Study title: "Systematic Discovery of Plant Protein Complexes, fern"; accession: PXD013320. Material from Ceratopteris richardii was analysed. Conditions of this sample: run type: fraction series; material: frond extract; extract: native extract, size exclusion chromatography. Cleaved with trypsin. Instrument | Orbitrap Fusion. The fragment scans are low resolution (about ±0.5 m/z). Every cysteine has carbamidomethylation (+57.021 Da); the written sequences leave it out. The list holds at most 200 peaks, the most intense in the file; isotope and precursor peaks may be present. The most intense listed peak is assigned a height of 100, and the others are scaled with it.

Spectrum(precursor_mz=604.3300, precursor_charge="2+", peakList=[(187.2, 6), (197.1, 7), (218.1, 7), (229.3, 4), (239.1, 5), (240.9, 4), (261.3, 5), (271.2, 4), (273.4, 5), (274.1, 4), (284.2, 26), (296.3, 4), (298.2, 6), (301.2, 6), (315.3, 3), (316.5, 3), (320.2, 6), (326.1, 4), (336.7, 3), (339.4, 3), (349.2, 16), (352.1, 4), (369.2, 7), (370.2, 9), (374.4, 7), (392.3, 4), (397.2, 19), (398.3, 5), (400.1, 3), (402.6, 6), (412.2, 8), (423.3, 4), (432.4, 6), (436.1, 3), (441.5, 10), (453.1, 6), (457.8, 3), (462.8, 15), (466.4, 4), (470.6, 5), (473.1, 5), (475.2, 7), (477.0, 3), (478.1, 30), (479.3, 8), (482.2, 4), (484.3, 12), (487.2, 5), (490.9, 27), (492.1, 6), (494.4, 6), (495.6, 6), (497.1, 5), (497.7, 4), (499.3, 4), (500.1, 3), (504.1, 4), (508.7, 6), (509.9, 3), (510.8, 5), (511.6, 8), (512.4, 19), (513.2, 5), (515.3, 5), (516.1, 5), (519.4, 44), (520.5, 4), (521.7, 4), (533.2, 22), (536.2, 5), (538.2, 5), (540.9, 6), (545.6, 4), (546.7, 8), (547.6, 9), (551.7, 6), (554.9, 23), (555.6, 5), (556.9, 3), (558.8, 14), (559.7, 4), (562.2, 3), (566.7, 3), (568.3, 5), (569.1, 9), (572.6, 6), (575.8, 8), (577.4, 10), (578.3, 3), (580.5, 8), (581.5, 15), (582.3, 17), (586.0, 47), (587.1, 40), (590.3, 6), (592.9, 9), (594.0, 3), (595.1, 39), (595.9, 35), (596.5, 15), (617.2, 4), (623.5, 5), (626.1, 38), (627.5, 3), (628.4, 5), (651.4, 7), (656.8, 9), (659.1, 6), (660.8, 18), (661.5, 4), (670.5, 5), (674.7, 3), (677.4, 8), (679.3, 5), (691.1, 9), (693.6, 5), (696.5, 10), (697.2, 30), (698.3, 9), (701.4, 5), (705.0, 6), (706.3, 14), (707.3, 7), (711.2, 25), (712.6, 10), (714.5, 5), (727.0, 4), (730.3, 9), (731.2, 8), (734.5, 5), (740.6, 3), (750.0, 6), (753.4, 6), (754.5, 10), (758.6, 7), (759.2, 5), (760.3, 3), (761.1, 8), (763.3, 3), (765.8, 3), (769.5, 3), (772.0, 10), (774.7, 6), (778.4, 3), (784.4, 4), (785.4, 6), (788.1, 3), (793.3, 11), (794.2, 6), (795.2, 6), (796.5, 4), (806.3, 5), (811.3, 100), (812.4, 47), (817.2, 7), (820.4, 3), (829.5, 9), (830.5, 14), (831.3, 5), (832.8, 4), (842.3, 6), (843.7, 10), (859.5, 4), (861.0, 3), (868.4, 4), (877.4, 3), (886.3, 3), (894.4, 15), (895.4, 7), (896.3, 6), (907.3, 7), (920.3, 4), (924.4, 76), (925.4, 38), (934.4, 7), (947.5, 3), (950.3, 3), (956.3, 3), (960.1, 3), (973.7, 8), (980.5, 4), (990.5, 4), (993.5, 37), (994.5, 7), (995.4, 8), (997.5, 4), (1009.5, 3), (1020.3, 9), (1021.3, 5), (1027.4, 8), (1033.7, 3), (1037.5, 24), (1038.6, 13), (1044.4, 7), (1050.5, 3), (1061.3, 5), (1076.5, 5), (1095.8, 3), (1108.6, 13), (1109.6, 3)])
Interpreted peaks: y7 = 811.3, y8 = 924.4, y7 13C = 812.4, y9^2 = 519.4, precursor-H2O^2 = 595.1, y5 = 626.1, y8 13C = 925.4, y6 = 697.2, b3 = 284.2, y9 = 1037.5, y10^2 = 554.9, b4 = 397.2, b6 = 582.3, y3 = 349.2, y8^2 = 462.8, y9 13C = 1038.6, y10 = 1108.6, b7 = 696.5, y6 13C = 698.3, b10-NH3 = 1044.4, y2 = 218.1, a4 = 369.2, b4 13C = 398.3, b8 = 859.5, b9 = 990.5, y10 13C = 1109.6
Interpretation: VAILNANYMAK (very high)
Mods: none
Elemental formula: C54H90N14O15S
Precursor mass error: +2.0 ppm
Explained intensity: 34%
Cleavages seen: 9 of 10
Source protein: Glycine cleavage system P protein (KP509_33G048300, A0A8T2QQG9)
Organism: Ceratopteris richardii
Stretches of unproven order: A10-K11